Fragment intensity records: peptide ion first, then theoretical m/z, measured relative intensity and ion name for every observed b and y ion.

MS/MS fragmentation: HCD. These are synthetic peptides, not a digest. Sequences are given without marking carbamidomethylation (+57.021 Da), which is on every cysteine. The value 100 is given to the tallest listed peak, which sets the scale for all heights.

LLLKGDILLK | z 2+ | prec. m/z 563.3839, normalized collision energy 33
147.113/57 <y1>
227.175/87 <b2>
260.197/35 <y2>
340.259/10 <b3>
373.281/10 <y3>
393.758/20 <y7++>
450.300/52 <y8++>
468.354/3 <b4>
486.365/21 <y4>
506.842/41 <y9++>
601.392/5 <y5>
640.403/66 <b6>
658.413/88 <y6>
753.487/64 <b7>
786.508/85 <y7>
866.571/45 <b8>
899.592/100 <y8>
979.655/8 <b9>
1012.677/9 <y9>

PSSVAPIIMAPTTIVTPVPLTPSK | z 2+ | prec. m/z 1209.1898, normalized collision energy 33
185.092/10 <b2>
272.124/19 <b3>
331.198/51 <y3>
371.193/35 <b4>
432.245/14 <y4>
442.230/59 <b5>
539.282/21 <b6>
642.382/100 <y6>
652.366/18 <b7>
765.451/17 <b8>
838.503/50 <y8>
896.491/15 <b9>
939.551/31 <y9>
967.528/10 <b10>
1038.619/14 <y10>
1450.852/66 <y14>
1521.889/29 <y15>
1652.929/17 <y16>
1976.150/9 <y19>

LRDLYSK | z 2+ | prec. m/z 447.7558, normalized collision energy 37
147.113/58 <y1>
234.145/49 <y2>
270.192/15 <b2>
374.703/1 <b6++>
385.219/100 <b3>
391.214/1 <y6++>
397.208/8 <y3>
498.303/93 <b4>
510.292/3 <y4>
625.319/4 <y5>
661.367/61 <b5>
748.399/15 <b6>
781.420/2 <y6>

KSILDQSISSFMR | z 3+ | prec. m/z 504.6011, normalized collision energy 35
175.119/24 <y1>
216.134/2 <b2>
279.168/1 <b5++>
306.159/7 <y2>
314.150/1 <y5++>
329.218/4 <b3>
343.198/1 <b6++>
386.714/2 <b7++>
442.302/7 <b4>
453.228/14 <y3>
540.260/21 <y4>
557.329/14 <b5>
627.292/100 <y5>
685.388/8 <b6>
740.376/10 <y6>
772.420/17 <b7>
827.408/7 <y7>
885.504/2 <b8>

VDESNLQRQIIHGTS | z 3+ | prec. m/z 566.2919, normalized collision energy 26
106.050/2 <y1>
207.098/1 <y2>
215.103/30 <b2>
264.119/1 <y3>
344.145/4 <b3>
401.178/9 <y4>
431.177/1 <b4>
456.257/3 <y8++>
471.736/1 <b8++>
514.262/5 <y5>
520.286/6 <y9++>
535.765/1 <b9++>
576.828/5 <y10++>
592.307/1 <b10++>
627.346/1 <y6>
633.849/9 <y11++>
658.304/1 <b6>
677.365/29 <y12++>
717.378/2 <b12++>
741.887/77 <y13++>
745.889/1 <b13++>
755.405/1 <y7>
796.413/1 <b14++>
799.400/100 <y14++>
1039.564/1 <y9>

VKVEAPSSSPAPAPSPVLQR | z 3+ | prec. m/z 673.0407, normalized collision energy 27
175.119/1 <y1>
228.171/3 <b2>
306.695/11 <y5++>
327.239/1 <b3>
350.211/1 <y6++>
398.737/70 <y7++>
416.262/2 <y3>
443.237/3 <b9++>
482.782/62 <y9++>
491.764/6 <b10++>
515.330/2 <y4>
566.827/10 <y11++>
575.809/12 <b12++>
610.343/2 <y12++>
611.327/8 <b13++>
612.383/23 <y5>
624.372/2 <b6>
659.854/1 <b14++>
699.415/8 <y6>
711.404/2 <b7>
745.902/6 <y15++>
781.420/2 <y16++>
796.468/100 <y7>
867.505/16 <y8>
885.468/23 <b9>
964.557/59 <y9>
1053.557/57 <b11>
1132.647/2 <y11>
1221.647/16 <b13>

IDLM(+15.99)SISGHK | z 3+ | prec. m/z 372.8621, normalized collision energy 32
147.113/94 <y1>
214.616/6 <y4++>
229.118/46 <b2>
284.172/28 <y2>
341.193/18 <y3>
342.202/17 <b3>
388.192/6 <y7++>
428.225/100 <y4>
444.734/6 <y8++>
489.238/8 <b4>
541.309/20 <y5>
628.341/66 <y6>
775.377/22 <y7>
776.386/11 <b7>

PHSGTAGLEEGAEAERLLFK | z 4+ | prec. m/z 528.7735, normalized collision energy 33
147.113/25 <y1>
235.119/16 <b2>
276.132/3 <b6++>
294.181/30 <y2>
304.643/8 <b7++>
322.151/2 <b3>
361.185/2 <b8++>
379.172/2 <b4>
403.250/2 <y6++>
407.265/4 <y3>
425.706/4 <b9++>
438.769/15 <y7++>
480.220/9 <b5>
503.290/18 <y8++>
538.809/10 <y9++>
551.257/12 <b6>
567.319/95 <y10++>
608.279/100 <b7>
631.841/76 <y11++>
676.450/4 <y5>
696.362/78 <y12++>
721.363/30 <b8>
752.904/5 <y13++>
781.415/9 <y14++>
805.493/5 <y6>
850.405/9 <b9>
876.530/11 <y7>
1005.573/8 <y8>
1076.610/2 <y9>
1133.631/5 <y10>

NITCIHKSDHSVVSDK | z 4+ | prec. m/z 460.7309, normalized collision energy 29
147.113/14 <y1>
228.134/8 <b2>
262.140/3 <y2>
329.182/1 <b3>
349.172/11 <y3>
367.856/3 <y10+++>
386.203/8 <y7++>
413.542/2 <y11+++>
443.717/2 <y8++>
448.240/17 <y4>
451.237/6 <y12+++>
487.233/6 <y9++>
504.581/18 <y13+++>
526.928/2 <b14+++>
538.263/100 <y14+++>
547.309/8 <y5>
551.280/8 <y10++>
565.270/6 <b15+++>
575.958/10 <y15+++>
602.297/2 <b5>
619.810/17 <y11++>
634.341/12 <y6>
676.352/18 <y12++>
756.367/4 <y13++>
771.400/3 <y7>
806.891/2 <y14++>
886.427/1 <y8>
973.458/2 <y9>
1101.553/2 <y10>

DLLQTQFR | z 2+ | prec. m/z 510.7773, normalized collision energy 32
175.119/10 <y1>
229.118/80 <b2>
322.187/11 <y2>
340.180/2 <y5++>
342.202/9 <b3>
396.722/4 <y6++>
450.246/13 <y3>
470.261/1 <b4>
551.294/81 <y4>
571.309/1 <b5>
679.352/100 <y5>
792.436/62 <y6>
905.520/1 <y7>

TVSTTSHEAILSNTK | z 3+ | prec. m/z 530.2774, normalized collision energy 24
147.113/1 <y1>
201.123/15 <b2>
248.160/1 <y2>
281.663/1 <y5++>
288.155/1 <b3>
338.205/1 <y6++>
362.203/1 <y3>
422.196/1 <b8++>
449.235/2 <y4>
457.714/1 <b9++>
506.775/1 <y9++>
514.256/1 <b10++>
550.291/1 <y10++>
562.320/2 <y5>
600.815/3 <y11++>
651.338/5 <y12++>
671.336/1 <b13++>
675.404/1 <y6>
694.854/100 <y13++>
744.389/2 <y14++>
746.441/1 <y7>
875.483/1 <y8>
914.421/1 <b9>
1012.542/1 <y9>
1027.505/1 <b10>
1099.574/1 <y10>
1200.622/1 <y11>

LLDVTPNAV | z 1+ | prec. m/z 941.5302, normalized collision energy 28
227.175/2 <b2>
303.166/4 <y3>
342.202/11 <b3>
400.219/100 <y4>
441.271/5 <b4>
501.267/22 <y5>
542.318/14 <b5>
600.335/1 <y6>
639.371/1 <b6>
715.362/1 <y7>
753.414/1 <b7>
824.451/6 <b8>

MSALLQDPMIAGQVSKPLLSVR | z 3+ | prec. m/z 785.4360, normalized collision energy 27
175.119/4 <y1>
219.080/5 <b2>
290.117/30 <b3>
361.219/3 <y3>
403.201/22 <b4>
516.285/7 <b5>
592.362/3 <y11++>
627.880/8 <y12++>
644.344/3 <b6>
684.440/22 <y6>
749.942/2 <y14++>
759.371/3 <b7>
798.469/100 <y15++>
812.535/2 <y7>
855.982/53 <y16++>
899.567/10 <y8>
920.011/65 <y17++>
976.554/56 <y18++>
998.636/7 <y9>
1033.096/11 <y19++>
1068.614/8 <y20++>
1100.548/1 <b10>
1112.130/4 <y21++>
1126.694/3 <y10>
1183.716/12 <y11>
1254.753/17 <y12>
1367.837/3 <y13>
1595.930/3 <y15>